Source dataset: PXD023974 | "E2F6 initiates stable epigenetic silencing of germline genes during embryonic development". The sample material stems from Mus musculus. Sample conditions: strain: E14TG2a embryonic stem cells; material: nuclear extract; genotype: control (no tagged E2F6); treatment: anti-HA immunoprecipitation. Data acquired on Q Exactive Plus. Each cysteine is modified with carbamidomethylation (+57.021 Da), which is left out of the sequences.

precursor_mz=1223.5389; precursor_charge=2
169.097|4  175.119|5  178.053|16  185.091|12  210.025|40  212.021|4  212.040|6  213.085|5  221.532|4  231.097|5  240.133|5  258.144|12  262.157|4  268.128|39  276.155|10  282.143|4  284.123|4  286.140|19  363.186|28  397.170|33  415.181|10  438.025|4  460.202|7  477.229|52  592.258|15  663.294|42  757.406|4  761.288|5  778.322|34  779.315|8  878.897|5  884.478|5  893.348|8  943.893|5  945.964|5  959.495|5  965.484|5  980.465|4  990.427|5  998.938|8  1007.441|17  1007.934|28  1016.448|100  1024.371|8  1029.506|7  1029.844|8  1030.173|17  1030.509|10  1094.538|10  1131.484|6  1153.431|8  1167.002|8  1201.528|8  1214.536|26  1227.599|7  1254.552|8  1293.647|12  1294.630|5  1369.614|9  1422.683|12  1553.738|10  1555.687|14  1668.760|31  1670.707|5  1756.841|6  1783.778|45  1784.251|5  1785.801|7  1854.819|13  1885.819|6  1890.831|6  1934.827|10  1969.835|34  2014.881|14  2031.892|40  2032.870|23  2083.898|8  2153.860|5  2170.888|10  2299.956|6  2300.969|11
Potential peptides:
#1 [Acetyl]-AATEPPSLREQAEMDDADNSEK (prob. 0.99)
Formula: C98H156N28O43S
Matched intensity: 77%
Cleavages seen: 17 of 21
Precursor neutral mass: 2445.063 Da
Peak assignments:
ion	m/z
b2	185.091
internal TE-H2O	213.085
internal TE	231.097
a3	258.144
b3-H2O	268.128
y2	276.155
internal PPS	282.143
b3	286.140
y3	363.186
b4-H2O	397.170
b4	415.181
y4-NH3	460.202
y4	477.229
y5	592.258
y6	663.294
y7-NH3	761.288
y7	778.322
y7 13C	779.315
y8	893.348
b9	965.484
y18-H2O^2	1007.441
y18-NH3^2	1007.934
y18^2	1016.448
y9	1024.371
b10	1094.538
y20^2	1131.484
y10	1153.431
y21^2	1167.002
prec-H2O^2	1214.536
b12	1293.647
b12 13C	1294.630
b13	1422.683
b14	1553.738
b15	1668.760
b16	1783.778
b17	1854.819
y17	1934.827
b18	1969.835
y18-NH3	2014.881
y18	2031.892
y18 13C	2032.870
b19	2083.898
b20-NH3	2153.860
b20	2170.888
b21	2299.956
b21 13C	2300.969